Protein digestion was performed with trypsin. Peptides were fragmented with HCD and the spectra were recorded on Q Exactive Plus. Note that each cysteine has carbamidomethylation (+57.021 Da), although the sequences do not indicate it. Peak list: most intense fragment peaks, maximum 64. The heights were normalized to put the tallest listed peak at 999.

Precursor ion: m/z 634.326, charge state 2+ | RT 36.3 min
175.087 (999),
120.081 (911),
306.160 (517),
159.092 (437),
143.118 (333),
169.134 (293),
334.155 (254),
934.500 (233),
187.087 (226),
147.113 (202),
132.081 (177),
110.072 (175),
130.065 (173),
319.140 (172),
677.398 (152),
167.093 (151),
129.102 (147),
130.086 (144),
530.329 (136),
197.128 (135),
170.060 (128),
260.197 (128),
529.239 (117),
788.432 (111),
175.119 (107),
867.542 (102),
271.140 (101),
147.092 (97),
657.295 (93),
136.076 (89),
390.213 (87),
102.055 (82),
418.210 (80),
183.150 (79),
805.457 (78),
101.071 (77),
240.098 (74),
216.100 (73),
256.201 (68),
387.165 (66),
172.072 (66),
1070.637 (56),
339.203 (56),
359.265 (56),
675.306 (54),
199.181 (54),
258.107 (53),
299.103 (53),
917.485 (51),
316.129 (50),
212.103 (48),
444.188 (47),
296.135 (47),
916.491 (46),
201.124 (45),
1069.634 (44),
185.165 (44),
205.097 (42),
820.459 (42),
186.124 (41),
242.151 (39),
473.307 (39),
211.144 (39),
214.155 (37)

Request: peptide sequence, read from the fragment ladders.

Precursor record: m/z 634.326 | charge 2+ | neutral mass 1266.637 Da.

y ions: C-terminus first, starting mass water plus a proton (19.018):
y1 147.113: +128.095 = K
y2 260.197: +113.084 = L/I
y3 359.265: +99.068 = V
y4 473.307: +114.042 = N
y5 530.329: +57.022 = G
y6 677.398: +147.069 = F
y7 805.457: +128.059 = Q
y8 934.500: +129.043 = E
MH+ minus the last y ion: 333.14 = tentatively F + W, order unknown

Sequence with mass gaps: (333.14 Da)EQFGNVLK. Any L could be I.

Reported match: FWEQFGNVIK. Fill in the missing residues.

- FW: calculated 333.148, observed 333.14
Total: 1266.640 Da calculated, 1266.637 Da from the precursor.

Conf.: 0.99
Identified fragments: y1 (147.113); y2 (260.197); y3 (359.265); y4 (473.307); y5 (530.329); y6 (677.398); y6²⁺ (339.203); y7 (805.457); y8 (934.500); b2 (334.155); y1-H2O (129.102); y1-NH3 (130.086); y7-NH3 (788.432); y8-H2O (916.491); a2 (306.160); internal-GNV (271.140); internal-FGN (319.140); internal-FGNV (418.210); internal-WEQ (444.188); Q immonium (101.071); E immonium (102.055); F immonium (120.081); W immonium (159.092)